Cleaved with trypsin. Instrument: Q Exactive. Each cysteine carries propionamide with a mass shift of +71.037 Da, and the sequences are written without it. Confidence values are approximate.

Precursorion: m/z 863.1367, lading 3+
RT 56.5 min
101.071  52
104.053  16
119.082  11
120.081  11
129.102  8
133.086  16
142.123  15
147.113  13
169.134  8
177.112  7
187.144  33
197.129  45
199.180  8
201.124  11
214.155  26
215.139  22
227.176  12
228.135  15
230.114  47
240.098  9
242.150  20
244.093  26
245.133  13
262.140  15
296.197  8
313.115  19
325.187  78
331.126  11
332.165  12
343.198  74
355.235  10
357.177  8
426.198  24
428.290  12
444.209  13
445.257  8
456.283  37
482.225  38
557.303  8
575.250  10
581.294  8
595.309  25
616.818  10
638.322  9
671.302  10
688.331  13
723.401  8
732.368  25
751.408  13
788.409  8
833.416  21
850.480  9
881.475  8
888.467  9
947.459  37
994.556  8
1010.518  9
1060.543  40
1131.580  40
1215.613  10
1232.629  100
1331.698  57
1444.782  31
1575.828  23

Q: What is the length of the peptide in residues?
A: Residue count: 23.

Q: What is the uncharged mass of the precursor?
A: It is 2586.388 Da, since (m/z − 1.00728) × 3 gives that value.

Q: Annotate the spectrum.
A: 147.113 is y(1) +K, 262.140 is y(2) +D, 482.225 is y(4) +GY, 595.309 is y(5) +I, 732.368 is y(6) +H, 833.416 is y(7) +T, 947.459 is y(8) +N, 1060.543 is y(9) +L, 1131.580 is y(10) +A, 1232.629 is y(11) +T, 616.818 is y(11)^2+, 1331.698 is y(12) +V, 1444.782 is y(13) +L, 1575.828 is y(14) +M, 788.409 is y(14)^2+, 888.467 is y(16)^2+ +SL, 215.139 is b(2) +IT, 343.198 is b(3) +Q, 456.283 is b(4) +L, 129.102 is y(1)-H2O, 197.129 is b(2)-H2O, 325.187 is b(3)-H2O, 881.475 is b(8)-H2O, 994.556 is b(9)-H2O, 187.144 is a(2), 428.290 is a(4), 199.180 is int(LL-CO), 201.124 is int(SL), 214.155 is int(QL-CO), 227.176 is int(LL), 228.135 is int(LN), 230.114 is int(TQ), 242.150 is int(QL), 244.093 is int(NE), 245.133 is int(LM), 313.115 is int(NES-H2O), 331.126 is int(NES), 332.165 is int(SLM), 355.235 is int(QLL), 357.177 is int(LNE), 444.209 is int(LNES), 101.071 is immonium Q, 104.053 is immonium M

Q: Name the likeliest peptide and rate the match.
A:
  ITQLLNESLMLVTALNTHIGYDK (confidence 0.99)

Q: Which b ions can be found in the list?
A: b2, b3 and b4.